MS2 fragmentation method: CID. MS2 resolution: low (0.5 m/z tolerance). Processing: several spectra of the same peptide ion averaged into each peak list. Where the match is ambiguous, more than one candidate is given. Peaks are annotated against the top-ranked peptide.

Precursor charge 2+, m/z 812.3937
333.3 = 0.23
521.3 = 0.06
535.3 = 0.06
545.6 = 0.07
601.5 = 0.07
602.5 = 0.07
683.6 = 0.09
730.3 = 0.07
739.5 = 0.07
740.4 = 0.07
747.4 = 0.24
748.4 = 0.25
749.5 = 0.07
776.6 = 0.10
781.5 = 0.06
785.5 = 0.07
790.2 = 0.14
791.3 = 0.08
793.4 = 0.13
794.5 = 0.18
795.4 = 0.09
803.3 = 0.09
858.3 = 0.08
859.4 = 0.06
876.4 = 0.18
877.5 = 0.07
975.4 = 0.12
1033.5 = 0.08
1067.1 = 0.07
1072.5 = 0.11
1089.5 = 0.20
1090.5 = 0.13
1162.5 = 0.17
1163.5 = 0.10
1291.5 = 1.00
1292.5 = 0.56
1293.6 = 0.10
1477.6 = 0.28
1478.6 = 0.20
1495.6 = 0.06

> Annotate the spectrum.
y2 +WK 333.3 | y5 +REE 747.4 | y6 +E 876.4 | y7 +V 975.4 | y8 +N 1089.5 | y10^2+ +YI 683.6 | b4 535.3 | b6 +NV 748.4 | b8 +ER 1033.5 | b9 +E 1162.5 | b10 +E 1291.5 | b11 +W 1477.6 | b11^2+ 739.5 | y6-H2O 858.3 | y8-NH3 1072.5 | y11-NH3 1495.6 | precursor-H2O^2+ 803.3 | b6 13C 749.5 | y8 13C 1090.5 | b9 13C 1163.5 | b10 13C 1292.5 | b11 13C 1478.6

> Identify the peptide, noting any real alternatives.
Q(pyro)FYINVEREEWK
P(correct): 0.99
Not ruled out: none

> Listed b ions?
b4, b6, b8, b9, b10 and b11.

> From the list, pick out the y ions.
y2, y5, y6, y7, y8 and y10.

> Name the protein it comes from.
Eukaryotic initiation factor 4A-II (Eif4a2, Q5RKI1), residues 249 to 260.